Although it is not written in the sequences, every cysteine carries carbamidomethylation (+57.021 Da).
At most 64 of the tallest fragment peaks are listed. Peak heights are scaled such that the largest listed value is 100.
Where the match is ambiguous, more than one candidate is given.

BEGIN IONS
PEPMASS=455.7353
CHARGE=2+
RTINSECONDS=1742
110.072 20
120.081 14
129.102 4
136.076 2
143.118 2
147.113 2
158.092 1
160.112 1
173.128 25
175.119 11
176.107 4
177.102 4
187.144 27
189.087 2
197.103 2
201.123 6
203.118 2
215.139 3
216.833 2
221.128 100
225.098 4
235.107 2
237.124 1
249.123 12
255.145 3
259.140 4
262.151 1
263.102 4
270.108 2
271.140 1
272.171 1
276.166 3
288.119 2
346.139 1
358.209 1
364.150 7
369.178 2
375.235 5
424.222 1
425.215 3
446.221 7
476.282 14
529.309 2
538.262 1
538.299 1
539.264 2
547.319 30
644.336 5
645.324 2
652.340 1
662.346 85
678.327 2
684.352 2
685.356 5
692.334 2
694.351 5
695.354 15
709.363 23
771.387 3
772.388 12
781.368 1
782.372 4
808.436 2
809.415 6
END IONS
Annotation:
y1 +R 175.119
y2 +T 276.166
y3 +V 375.235
y4 +T 476.282
y5 +A 547.319
y6 +D 662.346
y7 +F 809.415
b2 +TF 249.123
b3 +D 364.150
y1-NH3 158.092
y2-NH3 259.140
y3-NH3 358.209
y5-H2O 529.309
y6-H2O 644.336
y6-NH3 645.324
b3-H2O 346.139
a2 221.128
int. TV-CO 173.128
int. TV 201.123
int. FD-CO 235.107
int. FD 263.102
int. DAT-H2O 270.108
int. DAT 288.119
immonium F 120.081
Ranked matches:
* TFDATVTR	firm
Monoisotopic mass: 909.4556 Da; Bonds covered: 7 of 7; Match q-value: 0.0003; Protein match: Transcriptional coactivator p100 (A0A0F7SXJ9); Species: Phaffia rhodozyma; Order not fixed by the main ion series: none

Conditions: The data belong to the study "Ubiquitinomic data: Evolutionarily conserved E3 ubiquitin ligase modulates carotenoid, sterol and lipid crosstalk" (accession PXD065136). Organism of origin: Phaffia rhodozyma. Recorded for this sample: strain: CBS 6938; material: cells; time: 12 h culture; extract: K-ε-GG ubiquitin remnant peptide enrichment. Digested with trypsin. Run on Q Exactive HF-X, fragmented with HCD.